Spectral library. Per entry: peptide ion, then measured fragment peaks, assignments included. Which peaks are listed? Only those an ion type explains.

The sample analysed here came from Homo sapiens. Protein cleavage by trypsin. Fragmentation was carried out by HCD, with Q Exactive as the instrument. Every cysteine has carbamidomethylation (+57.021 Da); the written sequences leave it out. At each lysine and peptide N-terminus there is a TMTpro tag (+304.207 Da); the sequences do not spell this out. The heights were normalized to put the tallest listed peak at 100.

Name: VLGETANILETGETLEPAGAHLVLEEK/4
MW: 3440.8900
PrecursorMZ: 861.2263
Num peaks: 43
102.0551 11 imm. E
110.0714 18 imm. H
159.0761 7 internal TG
186.0870 13 internal AN
187.0709 13 internal GE
187.1438 9 internal TL-28
213.0865 15 internal ET-18
215.1386 12 internal TL
231.0970 8 internal ET
243.1335 15 internal LE
251.1497 8 internal HL
270.1078 18 internal GET-18
287.1342 12 internal TAN
288.1183 19 internal GET
297.1553 8 internal PAGA
305.2136 14 cleaved tag
344.1811 8 internal LET
376.2870 8 a1
402.7422 29 y4-18^2
404.2823 41 b1
434.2142 16 internal PAGAH
451.3192 39 y1
517.3660 38 b2
547.2982 21 internal PAGAHL
574.3872 19 b3
580.3614 25 y2
586.3526 9 y7^2
703.4297 63 b4
709.4044 24 y3
734.4264 45 y11^2
786.4663 24 b5-18
789.9437 10 y12-18^2
804.4770 39 b5
822.4877 47 y4
857.5026 9 b6-18
875.5142 35 b6
921.5557 35 y5
961.5618 9 a7
989.5567 100 b7
1034.6403 18 y6
1102.6406 21 b8
1171.7014 12 y7
1467.8474 19 y11
ID confidence: 99%

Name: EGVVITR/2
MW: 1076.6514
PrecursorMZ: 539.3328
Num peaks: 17
102.0554 16 imm. E
112.0872 20 imm. R-17
158.0924 24 y1-17
175.1189 100 y1
256.1664 13 internal GVV
259.1398 20 y2-17
276.1666 10 y2
305.2141 31 cleaved tag
372.2235 7 y3-17
389.2497 7 y3
406.2650 9 a1
434.2568 21 b1
491.2823 20 b2
562.3519 18 a3
590.3469 43 b3
644.4093 34 y6
689.4150 38 b4
ID confidence: 98%

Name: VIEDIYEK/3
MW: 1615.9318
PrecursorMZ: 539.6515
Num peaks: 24
102.0553 11 imm. E
136.0757 100 imm. Y
201.1233 6 internal DI-28
215.1390 2 internal IE-28
227.0661 4 internal ED-18
229.1185 2 internal DI
243.1339 3 internal IE
245.0765 3 internal ED
265.1181 8 internal YE-28
281.6794 3 y2-18^2
293.1126 3 internal YE
305.2140 19 cleaved tag
358.1606 3 internal IED
376.2878 12 a1
404.2827 47 b1
451.3198 60 y1
517.3667 24 b2
562.3519 9 y2-18
580.3624 32 y2
646.4092 11 b3
743.4257 14 y3
761.4360 85 b4
846.5258 3 a5
874.5206 8 b5
ID confidence: 99%